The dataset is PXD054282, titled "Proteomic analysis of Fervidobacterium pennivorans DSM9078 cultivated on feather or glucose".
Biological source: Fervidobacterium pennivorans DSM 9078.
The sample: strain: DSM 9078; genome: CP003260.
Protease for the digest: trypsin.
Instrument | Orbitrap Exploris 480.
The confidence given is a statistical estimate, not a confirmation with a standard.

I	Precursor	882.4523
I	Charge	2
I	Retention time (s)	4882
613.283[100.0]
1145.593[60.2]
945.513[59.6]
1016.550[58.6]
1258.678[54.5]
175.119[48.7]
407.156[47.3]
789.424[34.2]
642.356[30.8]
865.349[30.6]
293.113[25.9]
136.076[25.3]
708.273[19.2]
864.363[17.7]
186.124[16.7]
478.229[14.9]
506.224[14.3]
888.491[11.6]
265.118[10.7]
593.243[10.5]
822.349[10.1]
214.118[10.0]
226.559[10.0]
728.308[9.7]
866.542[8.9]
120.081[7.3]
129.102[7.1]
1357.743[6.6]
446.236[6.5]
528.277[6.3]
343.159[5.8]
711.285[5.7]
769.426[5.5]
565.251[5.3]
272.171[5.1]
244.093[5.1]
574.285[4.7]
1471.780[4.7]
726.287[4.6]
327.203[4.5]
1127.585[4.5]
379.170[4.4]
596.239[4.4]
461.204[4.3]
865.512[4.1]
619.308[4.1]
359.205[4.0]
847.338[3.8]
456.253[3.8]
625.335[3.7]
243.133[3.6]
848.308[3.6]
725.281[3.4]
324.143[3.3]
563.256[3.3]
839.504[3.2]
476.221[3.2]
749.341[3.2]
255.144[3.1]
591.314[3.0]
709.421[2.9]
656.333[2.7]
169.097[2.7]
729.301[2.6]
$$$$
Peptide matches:
1. YENVLEAGVFPVSSPR [confident]
Mods: none
Elemental formula: C80H122N20O25
Theoretical neutral mass: 1762.8890 Da
Precursor error: +0.6 ppm
Explained intensity: 66%
Backbone bonds with an ion: 13 of 15
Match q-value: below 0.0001
Order not shown by the fragments: Y1-E2, P11-V12
Peak annotations:
ion	m/z
y1	175.12
y2	272.17
y3	359.21
y4	446.24
y6	642.36
y7	789.42
y8	888.49
y9	945.51
y10	1016.55
y11	1145.59
y12	1258.68
y13	1357.74
y14	1471.78
b2	293.11
b3	407.16
b4	506.22
b5	619.31
y2-NH3	255.14
y5-NH3	528.28
y6-NH3	625.34
y11-H2O	1127.59
a2	265.12
a4	478.23
a5	591.31
int(NV-CO)	186.12
int(NV)	214.12
int(LE)	243.13
int(EN)	244.09
int(NVL)	327.20
int(ENV)	343.16
imm F	120.08
imm Y	136.08